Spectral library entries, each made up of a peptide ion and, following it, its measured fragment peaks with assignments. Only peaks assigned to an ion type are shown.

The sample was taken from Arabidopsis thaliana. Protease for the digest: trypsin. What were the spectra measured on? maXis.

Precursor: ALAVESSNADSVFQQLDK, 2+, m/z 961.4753
256.165 [41] <b3>
262.140 [34] <y2>
327.239 [22] <a4>
355.234 [48] <b4>
375.223 [23] <y3>
484.272 [46] <b5>
503.284 [37] <y4>
571.308 [31] <b6>
631.337 [49] <y5>
778.408 [100] <y6>
843.427 [38] <b9>
941.421 [20] <b10-NH3>
958.447 [22] <b10>
964.513 [45] <y8>
1150.580 [75] <y10>
1264.613 [21] <y11>
1351.639 [28] <y12>
1438.680 [97] <y13>
1549.701 [33] <y14-H2O>
1567.724 [69] <y14>
Reliability: 0.99